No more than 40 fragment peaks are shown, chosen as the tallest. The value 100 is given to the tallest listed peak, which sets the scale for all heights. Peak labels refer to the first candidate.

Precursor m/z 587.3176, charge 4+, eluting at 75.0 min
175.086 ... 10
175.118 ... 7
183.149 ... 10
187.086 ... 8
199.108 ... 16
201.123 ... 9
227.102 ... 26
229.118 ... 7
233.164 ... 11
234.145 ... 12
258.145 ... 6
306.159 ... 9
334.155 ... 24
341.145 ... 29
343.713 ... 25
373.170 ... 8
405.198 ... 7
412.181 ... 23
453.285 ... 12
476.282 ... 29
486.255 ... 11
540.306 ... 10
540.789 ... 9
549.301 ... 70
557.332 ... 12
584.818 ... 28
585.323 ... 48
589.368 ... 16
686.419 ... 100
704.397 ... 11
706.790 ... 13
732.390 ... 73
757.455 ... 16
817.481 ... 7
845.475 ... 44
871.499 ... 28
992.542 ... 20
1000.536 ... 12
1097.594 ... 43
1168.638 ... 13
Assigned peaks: {"686.419": "y5", "732.390": "b6", "549.301": "y9++", "585.323": "b5", "845.475": "b7", "1097.594": "y9", "341.145": "PEN internal", "476.282": "y3", "584.818": "y10++", "871.499": "y7", "227.102": "PE internal", "343.713": "y5++", "334.155": "FW internal", "412.181": "APEN internal", "992.542": "b8", "589.368": "y4", "757.455": "y6", "199.108": "PE-CO internal", "1168.638": "y10", "1000.536": "y8", "453.285": "PLK(+114.04) internal", "557.332": "a5", "234.145": "y2", "486.255": "b4", "704.397": "a6", "540.789": "y9-NH3++", "306.159": "FW-CO internal", "201.123": "DL-CO internal", "187.086": "b3++", "373.170": "b3", "817.481": "a7", "229.118": "DL internal", "258.145": "b2"}
Putative peptide: KEDLVFIFWAPENAPLK(+114.04)SK
How sure: secure
Elemental formula: C111H168N26O30
Precursor error: -0.3 ppm
Intensity explained: 92%
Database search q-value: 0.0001
Organism: Mus musculus

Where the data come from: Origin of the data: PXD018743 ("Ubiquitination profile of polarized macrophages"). The sample derives from Mus musculus. Recorded for this sample: material: macrophages; treatment: lipopolysaccharide; extract: K-ε-GG ubiquitin remnant peptide enrichment. Protease for the digest: trypsin. For these measurements the instrument was Q Exactive and fragmentation was done by HCD.